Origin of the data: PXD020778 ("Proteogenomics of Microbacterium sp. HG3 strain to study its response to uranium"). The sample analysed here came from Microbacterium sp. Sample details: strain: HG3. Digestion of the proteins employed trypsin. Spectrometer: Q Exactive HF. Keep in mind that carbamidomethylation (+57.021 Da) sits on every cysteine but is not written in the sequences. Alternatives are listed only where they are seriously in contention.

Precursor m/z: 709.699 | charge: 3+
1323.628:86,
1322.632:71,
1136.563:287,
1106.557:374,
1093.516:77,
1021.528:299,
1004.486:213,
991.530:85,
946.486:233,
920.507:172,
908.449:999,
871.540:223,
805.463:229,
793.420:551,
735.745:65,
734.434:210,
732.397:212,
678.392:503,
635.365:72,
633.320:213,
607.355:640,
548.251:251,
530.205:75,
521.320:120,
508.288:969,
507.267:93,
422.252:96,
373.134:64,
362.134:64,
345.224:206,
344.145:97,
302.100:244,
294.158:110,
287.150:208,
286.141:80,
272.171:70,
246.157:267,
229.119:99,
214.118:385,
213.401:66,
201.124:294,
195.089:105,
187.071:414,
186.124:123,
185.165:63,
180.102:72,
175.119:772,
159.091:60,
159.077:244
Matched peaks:
908.449,y8
508.288,y4
175.119,y1
607.355,y5
793.420,y7
678.392,y6
187.071,internal AD
1106.557,b11
1021.528,y9
201.124,internal DL-CO
1136.563,y10
246.157,y2
159.077,internal AD-CO
302.100,internal DAD
805.463,b8
734.434,b7
345.224,y3
920.507,b9
521.320,b5
294.158,internal VGH
195.089,internal GH
229.119,internal DL
344.145,internal DLD
422.252,b4
1323.628,y12 isotope
991.530,b10
286.141,internal VAD
635.365,b6
1322.632,y12
373.134,internal ADAD
Interpretation: KVGHVNVADADLDDAVYVAR [confident]
Modified residues: none
Elemental formula: C92H147N27O31
Cleavages seen: 16 of 19
Precursor neutral mass: 2126.075 Da
Order taken from the database: K1-H4
Looks chimeric with: GGVIM[Oxidation]DVVTADQAK, charge 2, m/z 710.36; its peaks: b3 214.118, y6 633.320, y9 946.486, y10 1093.516